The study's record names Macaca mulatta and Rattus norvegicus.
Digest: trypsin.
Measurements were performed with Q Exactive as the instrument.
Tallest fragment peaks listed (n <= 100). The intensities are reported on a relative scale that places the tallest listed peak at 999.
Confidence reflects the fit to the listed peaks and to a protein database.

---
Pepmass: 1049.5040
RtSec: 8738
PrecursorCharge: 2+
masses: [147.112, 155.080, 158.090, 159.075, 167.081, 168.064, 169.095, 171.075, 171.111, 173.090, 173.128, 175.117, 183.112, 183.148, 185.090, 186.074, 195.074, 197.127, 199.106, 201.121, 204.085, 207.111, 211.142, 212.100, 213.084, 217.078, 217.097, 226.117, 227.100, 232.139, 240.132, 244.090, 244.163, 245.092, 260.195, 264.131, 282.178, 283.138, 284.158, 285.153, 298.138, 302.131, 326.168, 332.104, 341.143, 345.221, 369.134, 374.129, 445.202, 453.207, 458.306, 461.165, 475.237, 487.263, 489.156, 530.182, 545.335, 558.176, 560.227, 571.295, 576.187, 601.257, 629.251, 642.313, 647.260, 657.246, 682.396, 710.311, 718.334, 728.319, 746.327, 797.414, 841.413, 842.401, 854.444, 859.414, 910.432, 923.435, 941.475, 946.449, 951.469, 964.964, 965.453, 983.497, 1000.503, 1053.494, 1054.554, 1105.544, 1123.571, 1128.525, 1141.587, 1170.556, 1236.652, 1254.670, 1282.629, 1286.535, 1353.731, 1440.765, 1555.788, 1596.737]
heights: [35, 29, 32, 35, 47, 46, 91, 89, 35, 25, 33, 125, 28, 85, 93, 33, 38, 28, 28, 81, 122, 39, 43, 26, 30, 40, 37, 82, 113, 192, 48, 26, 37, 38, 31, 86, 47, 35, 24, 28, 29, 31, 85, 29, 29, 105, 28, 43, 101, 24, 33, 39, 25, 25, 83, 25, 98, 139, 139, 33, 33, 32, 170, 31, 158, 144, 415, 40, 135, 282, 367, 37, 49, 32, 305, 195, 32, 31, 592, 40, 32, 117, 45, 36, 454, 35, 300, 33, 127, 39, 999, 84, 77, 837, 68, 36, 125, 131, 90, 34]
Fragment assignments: 1141.587 = y(11) | 1254.670 = y(12) | 941.475 = y(9) | 1000.503 = parent-H3PO4 2+ | 682.396 = y(6) | 746.327 = b(7)-H3PO4 | 854.444 = y(8) | 1054.554 = y(10) | 859.414 = b(8)-H3PO4 | 232.139 = y(2) | 647.260 = b(6)-H3PO4 | 560.227 = b(5)-H3PO4 | 1440.765 = y(14) | 1123.571 = y(11)-H2O | 1353.731 = y(13) | 175.117 = y(1) | 345.221 = y(3) | 445.202 = b(4)-H3PO4 | 545.335 = y(5) | 169.095 = b(2)-H3PO4 | 1555.788 = y(15) | 201.121 = IS internal | 1236.652 = y(12)-H2O | 946.449 = b(9)-H3PO4 | 797.414 = y(7) | 171.111 = IG internal | 173.128 = IS-CO internal | 458.306 = y(4) | 571.295 = y(11) 2+ | 158.090 = y(1)-NH3 | 302.131 = DSV internal | 332.104 = EDS internal | 183.112 = IS-H2O internal | 453.207 = DHSI internal
Candidates, best first: {"VS(ph)FEDSVISLSGDHSIIGR": "high, 90%"}
Theoretical neutral mass: 2096.9780 Da
Bonds covered: 15 of 18
Observed mass: 2096.993 Da
Residues whose order the peaks leave open: V1-E4